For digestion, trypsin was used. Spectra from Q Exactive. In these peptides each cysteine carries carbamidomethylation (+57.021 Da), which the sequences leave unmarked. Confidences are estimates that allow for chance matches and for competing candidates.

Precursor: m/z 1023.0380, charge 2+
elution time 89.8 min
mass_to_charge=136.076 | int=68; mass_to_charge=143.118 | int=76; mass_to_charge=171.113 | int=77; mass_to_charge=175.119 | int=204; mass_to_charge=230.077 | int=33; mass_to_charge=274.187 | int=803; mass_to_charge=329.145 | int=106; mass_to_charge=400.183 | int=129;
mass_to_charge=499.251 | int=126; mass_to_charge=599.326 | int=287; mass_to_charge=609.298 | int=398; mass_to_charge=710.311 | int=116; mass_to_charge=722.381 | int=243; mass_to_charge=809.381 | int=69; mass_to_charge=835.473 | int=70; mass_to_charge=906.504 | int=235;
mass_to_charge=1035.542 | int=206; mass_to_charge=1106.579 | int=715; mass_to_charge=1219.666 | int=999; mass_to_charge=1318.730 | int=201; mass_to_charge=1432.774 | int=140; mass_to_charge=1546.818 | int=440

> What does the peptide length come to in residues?
Its length is 19 residues.

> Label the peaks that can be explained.
y11 1219.666
y2 274.187
y10 1106.579
y14 1546.818
y5 609.298
y6 722.381
y8 906.504
y9 1035.542
y1 175.119
y12 1318.730
y13 1432.774
b4 400.183
b5 499.251
b7-NH3 710.311
VDN internal 329.145
b2 171.113
a2 143.118
y7 835.473
b8-NH3 809.381
Y immonium 136.076
DN internal 230.077

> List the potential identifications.
AVDNVNNVIAEAIIGYDVR
Assignment confidence: near certain, 99%

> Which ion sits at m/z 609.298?
The ion y5 gives the peak at m/z 609.298; it corresponds to the last 5 residues (GYDVR), charge 1+.

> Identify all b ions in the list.
b2, b4 and b5.

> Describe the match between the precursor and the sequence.
m/z calculated: 1023.0367. Resulting error: +1.2 ppm.